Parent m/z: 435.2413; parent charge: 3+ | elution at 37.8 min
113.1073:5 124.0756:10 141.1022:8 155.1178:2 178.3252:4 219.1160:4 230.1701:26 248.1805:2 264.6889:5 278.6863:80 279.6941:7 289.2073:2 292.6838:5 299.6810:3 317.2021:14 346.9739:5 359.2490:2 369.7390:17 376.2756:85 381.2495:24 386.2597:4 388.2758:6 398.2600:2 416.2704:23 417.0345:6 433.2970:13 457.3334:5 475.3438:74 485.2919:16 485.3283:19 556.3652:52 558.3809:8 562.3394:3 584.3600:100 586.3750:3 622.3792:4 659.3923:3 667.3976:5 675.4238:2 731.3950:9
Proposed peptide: [TMT6plex]-SVS[Phospho]VM[Oxidation]VK[TMT6plex]
Match confidence: confident
Formula: C48[13C]8H101N10[15N]2O18PS
Calculated mass: 1302.7024 Da
Source protein: Titin (Ttn, A2ASS6)
Protein positions: 30919-30925
Neutral mass: 1302.702 Da
Fragment ions: 230.1701 is whole tag, 289.2073 is a1, 317.2021 is b1, 359.2490 is y1-NH3, 376.2756 is y1, 388.2758 is a2, 398.2600 is b2-H2O, 416.2704 is b2, 457.3334 is y2-H2O, 475.3438 is y2, 485.2919 is b3-H3PO4, 558.3809 is y3-CH4SO, 584.3600 is b4-H3PO4, 622.3792 is y3, 731.3950 is b5-H3PO4

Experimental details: The sample is from Mus musculus. Sample details: strain: C57BL/6J; material: quadriceps muscle; extract: TiO2 phosphopeptide enrichment (acetyl-lysine flow-through); sex: male; mixed groups: young, aged, aged + Corylin, pooled reference. Enzyme: trypsin. The measurements were made on Orbitrap Fusion Lumos.